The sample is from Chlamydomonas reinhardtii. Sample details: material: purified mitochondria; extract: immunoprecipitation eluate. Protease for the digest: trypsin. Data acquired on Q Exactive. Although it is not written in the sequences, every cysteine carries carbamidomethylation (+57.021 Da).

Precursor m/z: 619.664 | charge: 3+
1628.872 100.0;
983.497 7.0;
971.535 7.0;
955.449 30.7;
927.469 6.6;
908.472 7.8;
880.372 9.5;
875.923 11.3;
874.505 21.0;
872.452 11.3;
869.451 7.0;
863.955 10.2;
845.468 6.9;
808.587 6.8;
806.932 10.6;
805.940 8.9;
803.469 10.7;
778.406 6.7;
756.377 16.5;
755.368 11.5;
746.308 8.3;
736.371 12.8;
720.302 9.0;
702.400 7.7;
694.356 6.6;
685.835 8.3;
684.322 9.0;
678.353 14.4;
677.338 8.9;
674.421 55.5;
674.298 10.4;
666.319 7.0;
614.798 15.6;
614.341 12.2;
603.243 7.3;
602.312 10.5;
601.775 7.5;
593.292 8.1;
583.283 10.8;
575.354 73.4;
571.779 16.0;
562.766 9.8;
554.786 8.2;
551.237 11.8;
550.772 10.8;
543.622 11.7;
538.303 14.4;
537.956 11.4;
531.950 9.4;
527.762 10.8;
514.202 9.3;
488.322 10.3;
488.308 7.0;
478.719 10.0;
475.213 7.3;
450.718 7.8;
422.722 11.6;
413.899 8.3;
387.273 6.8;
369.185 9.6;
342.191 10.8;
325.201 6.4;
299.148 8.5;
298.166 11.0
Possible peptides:
* LDPARDLSDAEVSTVIR, secure
Elemental formula: C78H133N23O29
Bond coverage: 8 of 16
Precursor neutral mass: 1855.970 Da
Residues the ladder does not order: P3-D9, V15-R17
What each peak is:
int(PAR)	325.20
y3	387.27
y4	488.32
b10(2+)	527.76
y5	575.35
b11-18(2+)	583.28
y6	674.42
y7	803.47
y15-18(2+)	805.94
y16(2+)	872.45
y8	874.51
y15	1628.87